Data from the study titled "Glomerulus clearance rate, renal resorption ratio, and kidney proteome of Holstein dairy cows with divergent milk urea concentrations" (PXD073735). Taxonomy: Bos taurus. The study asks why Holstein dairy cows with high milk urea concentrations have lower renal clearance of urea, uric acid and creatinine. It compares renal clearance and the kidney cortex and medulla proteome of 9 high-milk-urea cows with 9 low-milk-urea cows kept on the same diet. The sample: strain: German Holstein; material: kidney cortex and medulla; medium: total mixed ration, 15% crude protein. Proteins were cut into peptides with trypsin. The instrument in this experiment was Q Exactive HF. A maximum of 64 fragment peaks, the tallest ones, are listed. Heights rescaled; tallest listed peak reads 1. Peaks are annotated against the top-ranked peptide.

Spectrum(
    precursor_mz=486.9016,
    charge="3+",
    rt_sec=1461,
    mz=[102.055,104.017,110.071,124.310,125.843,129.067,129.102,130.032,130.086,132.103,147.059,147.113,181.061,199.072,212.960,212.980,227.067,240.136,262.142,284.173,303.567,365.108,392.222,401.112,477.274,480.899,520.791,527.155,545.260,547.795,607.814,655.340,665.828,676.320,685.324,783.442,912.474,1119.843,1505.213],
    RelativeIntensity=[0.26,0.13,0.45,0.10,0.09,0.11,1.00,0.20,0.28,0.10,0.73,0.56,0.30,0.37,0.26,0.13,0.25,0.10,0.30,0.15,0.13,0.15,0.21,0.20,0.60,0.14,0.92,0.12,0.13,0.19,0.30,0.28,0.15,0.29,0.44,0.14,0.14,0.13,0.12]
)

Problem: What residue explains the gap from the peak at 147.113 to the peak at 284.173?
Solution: They sit 137.060 apart, and that matches histidine (H) (residue mass 137.059).

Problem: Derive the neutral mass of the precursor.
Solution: M = (m/z − 1.00728) × 3 = 1457.683 Da.

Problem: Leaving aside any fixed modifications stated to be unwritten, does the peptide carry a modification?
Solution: Yes. To be listed: propionamide on C3.

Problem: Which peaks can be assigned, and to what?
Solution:
| m/z | ion |
|---|---|
| 147.113 | y1 |
| 284.173 | y2 |
| 655.340 | y5 |
| 783.442 | y6 |
| 392.222 | y6++ |
| 477.274 | y8++ |
| 520.791 | y9++ |
| 607.814 | y10++ |
| 129.102 | y1-H2O |
| 130.086 | y1-NH3 |
| 227.067 | b2-H2O |
| 401.112 | b3-H2O |
| 102.055 | a1 |
| 480.899 | parent-H2O+++ |
| 110.071 | imm. H |

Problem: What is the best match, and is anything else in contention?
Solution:
  EDC[Propionamide]SGLKEELHK, 99%

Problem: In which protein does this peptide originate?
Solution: Glutathione-dependent dehydroascorbate reductase (LOC785216, E1BJ08), residues 240 to 251.

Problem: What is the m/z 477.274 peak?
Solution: Assignment for m/z 477.274: y8++, i.e. the last 8 residues (GLKEELHK), charge 2+.

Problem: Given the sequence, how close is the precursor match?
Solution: The expected m/z is 486.9013, making the error +0.6 ppm.

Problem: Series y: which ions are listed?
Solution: y1, y2, y5, y6, y8, y9 and y10.